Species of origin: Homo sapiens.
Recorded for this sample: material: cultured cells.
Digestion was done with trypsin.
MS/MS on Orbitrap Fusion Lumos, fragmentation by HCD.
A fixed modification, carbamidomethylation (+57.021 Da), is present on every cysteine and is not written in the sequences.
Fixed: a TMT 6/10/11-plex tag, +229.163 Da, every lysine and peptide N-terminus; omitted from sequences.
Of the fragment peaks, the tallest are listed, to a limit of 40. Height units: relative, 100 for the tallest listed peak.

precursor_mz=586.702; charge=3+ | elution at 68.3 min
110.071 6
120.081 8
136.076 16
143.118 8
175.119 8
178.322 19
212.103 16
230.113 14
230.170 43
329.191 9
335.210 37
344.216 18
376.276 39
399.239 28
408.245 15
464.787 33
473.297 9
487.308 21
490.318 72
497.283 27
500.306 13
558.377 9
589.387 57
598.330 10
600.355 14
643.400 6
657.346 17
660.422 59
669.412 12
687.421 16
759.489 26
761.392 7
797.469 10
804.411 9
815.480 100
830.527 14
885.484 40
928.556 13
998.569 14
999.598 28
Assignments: 376.28 y1; 490.32 y2; 589.39 y3; 660.42 y4; 759.49 y5; 830.53 y6; 487.31 b3; 687.42 b5; 815.48 b6; 928.56 b7; 999.60 b8; 473.30 y2-NH3; 643.40 y4-NH3; 669.41 b5-H2O; 797.47 b6-H2O; 212.10 internal TQ-H2O; 230.11 internal TQ; 230.17 cleaved tag
First choice: SLGVTQLAVAVNK
Estimated confidence: almost certain, 99%
Modified residues: only the fixed ones
Theoretical neutral mass: 1757.0817 Da
Bonds covered: 9 of 12
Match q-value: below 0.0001
Measured neutral mass: 1757.084 Da